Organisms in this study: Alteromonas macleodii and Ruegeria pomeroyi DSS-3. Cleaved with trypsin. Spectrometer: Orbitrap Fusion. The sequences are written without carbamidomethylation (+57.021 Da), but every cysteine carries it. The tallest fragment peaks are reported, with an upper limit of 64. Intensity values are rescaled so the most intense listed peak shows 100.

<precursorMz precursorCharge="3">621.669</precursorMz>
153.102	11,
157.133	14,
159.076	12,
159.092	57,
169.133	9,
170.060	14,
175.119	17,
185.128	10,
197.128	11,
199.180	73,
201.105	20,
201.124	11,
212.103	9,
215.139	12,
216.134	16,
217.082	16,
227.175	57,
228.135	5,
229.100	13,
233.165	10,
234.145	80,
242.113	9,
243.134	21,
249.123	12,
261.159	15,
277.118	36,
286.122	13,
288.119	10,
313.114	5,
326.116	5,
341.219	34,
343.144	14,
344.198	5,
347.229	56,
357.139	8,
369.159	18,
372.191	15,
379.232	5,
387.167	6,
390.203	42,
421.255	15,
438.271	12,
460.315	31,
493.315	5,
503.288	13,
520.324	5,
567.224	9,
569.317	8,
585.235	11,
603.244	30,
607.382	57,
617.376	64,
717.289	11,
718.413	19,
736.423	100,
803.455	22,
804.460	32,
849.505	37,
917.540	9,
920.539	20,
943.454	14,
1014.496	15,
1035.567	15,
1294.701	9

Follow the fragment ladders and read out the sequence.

With a charge of 3+, the precursor at m/z 621.669 amounts to 1861.985 Da as a neutral molecule.

In the y series, reading runs from the C-terminus and begins at water plus a proton (19.018):
y2 234.145: +215.127 = a gap that may be K + S (this step gives no order)
y3 347.229: +113.084 = L/I
y4 460.315: +113.086 = L/I
y5 607.382: +147.067 = F
y6 736.423: +129.041 = E
y7 849.505: +113.082 = L/I
y8 920.539: +71.034 = A
y9 1035.567: +115.028 = D
y(n) 1294.701: +259.134 = a gap that may be K + M (this step gives no order)
Gap from the last y ion to MH+: 568.29 = unidentified residues

b ladder, read from the N-terminal end, beginning with a proton (1.007):
b2 227.175: +226.168 = a mass that would fit L/I + L/I
b3 341.219: +114.044 = N
b4 438.271: +97.052 = P
b5 569.317: +131.046 = M
b(n) 943.454: +374.137 = unidentified residues
b(n) 1014.496: +71.042 = A

Reading, N- to C-terminus: <gap 226.168>NPM<gap 259.134>DALEFLL<gap 215.127> (unresolved stretches are given as masses). L = Leu or Ile.

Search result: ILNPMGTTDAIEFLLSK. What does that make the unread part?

The gap of 226.168 is IL, calculated 226.168.
The gap of 259.134 is GTT, calculated 259.117.
The gap of 215.127 is SK, calculated 215.127.
Whole peptide: calculated 1861.986 Da, measured 1861.985.

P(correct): 0.99
Ions assigned:
| m/z | ion |
|---|---|
| 736.423 | y6 |
| 234.145 | y2 |
| 199.180 | a2 |
| 607.382 | y5 |
| 227.175 | b2 |
| 347.229 | y3 |
| 390.203 | internal-IEF |
| 849.505 | y7 |
| 277.118 | internal-EF |
| 341.219 | b3 |
| 460.315 | y4 |
| 603.244 | internal-PMGTTD |
| 243.134 | internal-IE |
| 920.539 | y8 |
| 201.105 | internal-PM-CO |
| 718.413 | y6-H2O |
| 216.134 | y2-H2O |
| 217.082 | internal-TD |
| 1014.496 | b10 |
| 261.159 | internal-FL |
| 1035.567 | y9 |
| 372.191 | internal-IEF-H2O |
| 943.454 | b9 |
| 343.144 | internal-NPM |
| 157.133 | internal-AI-CO |
| 286.122 | internal-PMG |
| 503.288 | internal-IEFL |
| 229.100 | internal-PM |
| 438.271 | b4 |
| 215.139 | internal-IE-CO |
| 159.076 | internal-GT |
| 249.123 | internal-EF-CO |
| 201.124 | internal-LS |
| 288.119 | internal-TDA |
| 233.165 | internal-FL-CO |
| 185.128 | internal-AI |
| 212.103 | internal-NP |
| 1294.701 | y12 |
| 569.317 | b5 |
| 387.167 | internal-PMGT |
| 228.135 | internal-LN |